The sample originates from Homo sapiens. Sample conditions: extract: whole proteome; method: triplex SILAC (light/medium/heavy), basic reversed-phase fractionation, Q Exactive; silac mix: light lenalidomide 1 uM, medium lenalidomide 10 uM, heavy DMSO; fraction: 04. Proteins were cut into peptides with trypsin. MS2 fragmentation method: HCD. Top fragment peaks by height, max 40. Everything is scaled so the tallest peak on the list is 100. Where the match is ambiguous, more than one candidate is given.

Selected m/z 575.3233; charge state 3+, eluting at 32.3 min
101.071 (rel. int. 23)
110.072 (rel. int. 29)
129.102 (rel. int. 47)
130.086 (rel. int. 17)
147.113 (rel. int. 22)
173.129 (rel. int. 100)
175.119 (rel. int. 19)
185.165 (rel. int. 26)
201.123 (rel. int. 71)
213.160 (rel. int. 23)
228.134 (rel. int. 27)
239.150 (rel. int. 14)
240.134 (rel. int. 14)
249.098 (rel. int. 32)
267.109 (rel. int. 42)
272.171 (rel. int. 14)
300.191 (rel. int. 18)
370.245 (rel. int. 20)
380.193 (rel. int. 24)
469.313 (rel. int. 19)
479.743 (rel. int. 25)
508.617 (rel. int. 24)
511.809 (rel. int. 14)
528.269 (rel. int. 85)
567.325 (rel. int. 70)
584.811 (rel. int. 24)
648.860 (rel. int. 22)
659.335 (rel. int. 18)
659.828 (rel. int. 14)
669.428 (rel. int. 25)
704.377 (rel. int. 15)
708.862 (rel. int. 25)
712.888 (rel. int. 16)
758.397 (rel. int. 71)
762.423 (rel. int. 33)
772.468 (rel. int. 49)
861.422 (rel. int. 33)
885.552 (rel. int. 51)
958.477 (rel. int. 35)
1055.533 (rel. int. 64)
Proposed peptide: SLVQKLPPPNRDTMK (prob. 99%)
Modifications: none; Theoretical neutral mass: 1722.9451 Da; Precursor mass error: +1.7 ppm; Backbone bonds with an ion: 8 of 14; Protein: Rho GTPase-activating protein 15 (ARHGAP15, Q53QZ3); Residues: 393-407; Taxon: Homo sapiens
Marked peaks: 101.071 [immonium Q], 129.102 [y1-H2O], 130.086 [y1-NH3], 147.113 [y1], 173.129 [a2], 185.165 [int. LV-CO], 201.123 [b2], 213.160 [int. LV], 228.134 [int. VQ], 300.191 [b3], 370.245 [int. QKL], 469.313 [int. LVQK], 479.743 [y8^2+], 508.617 [y13^3+], 528.269 [y9^2+], 584.811 [y10^2+], 648.860 [y11^2+], 669.428 [b6], 704.377 [y12-NH3^2+], 712.888 [y12^2+], 762.423 [y13^2+], 861.422 [y7], 958.477 [y8], 1055.533 [y9]